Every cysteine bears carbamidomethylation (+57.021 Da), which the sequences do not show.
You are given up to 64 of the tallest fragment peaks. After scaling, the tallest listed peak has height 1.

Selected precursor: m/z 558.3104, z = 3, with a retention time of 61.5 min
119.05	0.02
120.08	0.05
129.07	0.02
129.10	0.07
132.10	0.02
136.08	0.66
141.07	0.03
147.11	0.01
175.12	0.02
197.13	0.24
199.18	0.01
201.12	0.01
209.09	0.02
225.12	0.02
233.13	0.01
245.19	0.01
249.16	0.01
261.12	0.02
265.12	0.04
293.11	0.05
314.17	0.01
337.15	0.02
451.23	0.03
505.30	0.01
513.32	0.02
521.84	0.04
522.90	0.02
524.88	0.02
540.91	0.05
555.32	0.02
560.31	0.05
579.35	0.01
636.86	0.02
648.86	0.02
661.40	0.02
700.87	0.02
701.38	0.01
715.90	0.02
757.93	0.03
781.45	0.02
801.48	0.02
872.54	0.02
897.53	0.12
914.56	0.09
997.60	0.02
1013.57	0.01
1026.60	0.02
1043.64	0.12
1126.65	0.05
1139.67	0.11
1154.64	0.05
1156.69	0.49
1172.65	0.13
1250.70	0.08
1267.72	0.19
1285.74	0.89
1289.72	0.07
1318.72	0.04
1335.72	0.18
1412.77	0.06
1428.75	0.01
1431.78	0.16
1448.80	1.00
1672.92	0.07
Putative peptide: (pyro)-QLYLERVLKGDVEK (prob. 50%)
Precursor neutral mass: 1671.909 Da
Assignments: y1-H2O 129.10, imm. Y 136.08, y1 147.11, a2 197.13, b2 225.12, b9-NH3++ 555.32, y12-H2O++ 715.90, y13++ 781.45, y9-NH3 1026.60, y9 1043.64, b9 1126.65, y10-H2O 1154.64, y10 1172.65, y11-H2O 1267.72, y11 1285.74, y12-NH3 1431.78, y12 1448.80, prec 1672.92

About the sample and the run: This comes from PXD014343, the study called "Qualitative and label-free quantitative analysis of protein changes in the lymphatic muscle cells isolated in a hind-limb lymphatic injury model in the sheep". Biological source: Ovis aries. Experimental condition: material: primary lymphatic muscle cells (cultured); medium: DMEM high glucose with 10% fetal bovine serum; pooling: cells pooled from three sheep by leg of origin. Protein digestion was performed with trypsin. Measurements were performed with Q Exactive as the instrument.